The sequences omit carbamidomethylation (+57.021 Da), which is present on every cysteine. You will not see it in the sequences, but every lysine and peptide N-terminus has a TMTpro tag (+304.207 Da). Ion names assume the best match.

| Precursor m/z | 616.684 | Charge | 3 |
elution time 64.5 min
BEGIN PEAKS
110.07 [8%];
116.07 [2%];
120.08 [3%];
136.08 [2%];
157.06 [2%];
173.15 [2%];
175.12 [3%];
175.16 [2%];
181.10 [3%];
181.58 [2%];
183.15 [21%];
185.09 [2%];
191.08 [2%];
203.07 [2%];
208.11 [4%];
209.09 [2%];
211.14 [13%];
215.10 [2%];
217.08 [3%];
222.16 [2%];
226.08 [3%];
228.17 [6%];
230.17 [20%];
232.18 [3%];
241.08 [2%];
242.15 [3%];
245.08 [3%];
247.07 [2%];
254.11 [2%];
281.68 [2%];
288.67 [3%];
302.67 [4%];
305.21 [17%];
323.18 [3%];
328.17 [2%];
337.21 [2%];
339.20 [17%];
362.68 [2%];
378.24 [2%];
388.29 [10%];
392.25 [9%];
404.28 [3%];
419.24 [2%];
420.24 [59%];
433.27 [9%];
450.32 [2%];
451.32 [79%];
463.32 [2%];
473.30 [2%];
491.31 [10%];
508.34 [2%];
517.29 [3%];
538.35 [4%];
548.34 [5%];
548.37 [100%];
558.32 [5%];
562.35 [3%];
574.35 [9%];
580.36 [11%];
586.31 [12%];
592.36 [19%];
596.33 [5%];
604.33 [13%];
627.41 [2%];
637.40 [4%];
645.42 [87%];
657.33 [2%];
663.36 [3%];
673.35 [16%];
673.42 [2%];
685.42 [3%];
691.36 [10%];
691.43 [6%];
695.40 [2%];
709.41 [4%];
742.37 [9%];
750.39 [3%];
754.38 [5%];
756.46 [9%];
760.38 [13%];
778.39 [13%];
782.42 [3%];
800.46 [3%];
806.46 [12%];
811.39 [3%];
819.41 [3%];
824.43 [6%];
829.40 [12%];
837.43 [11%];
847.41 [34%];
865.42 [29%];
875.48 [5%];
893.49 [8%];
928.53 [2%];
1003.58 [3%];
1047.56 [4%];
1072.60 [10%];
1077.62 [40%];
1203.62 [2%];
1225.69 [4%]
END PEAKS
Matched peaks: 451.32 (y1 +K), 548.37 (y2 +P), 645.42 (y3 +P), 420.24 (b1 +D), 517.29 (b2 +P), 604.33 (b3 +S), 691.36 (b4 +S), 778.39 (b5 +S), 865.42 (b6 +S), 1203.62 (b9 +PLQ), 627.41 (y3-H2O), 756.46 (y4-NH3), 586.31 (b3-H2O), 673.35 (b4-H2O), 760.38 (b5-H2O), 847.41 (b6-H2O), 392.25 (a1), 663.36 (a4), 750.39 (a5), 837.43 (a6), 183.15 (int. PL-CO), 185.09 (int. PS), 211.14 (int. PL), 242.15 (int. LQ), 339.20 (int. PLQ), 305.21 (whole tag)
Call: DPSSSSPLQPPK
Conf.: 0.99
Modified residues: only the fixed ones
Calculated mass: 1847.0286 Da
Explained intensity: 62%
Source protein: La-related protein 4B (Larp4b, Q6A0A2)
Position in protein: 662-673
Order taken from the database: P7-Q9
Likely interfering peptide: SVTVDSMDEEK [z=3] - 491.31 (b2), 580.36 (y2), 592.36 (b3), 691.43 (b4), 709.41 (y3), 806.46 (b5), 824.43 (y4), 893.49 (b6)

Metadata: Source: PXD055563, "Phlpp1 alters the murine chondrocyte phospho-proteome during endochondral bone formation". The analysed material came from Mus musculus. Experimental condition: material: chondrocytes; extract: total protein (unenriched); fraction: 04. The protease used was trypsin. Acquired on Orbitrap Fusion Lumos.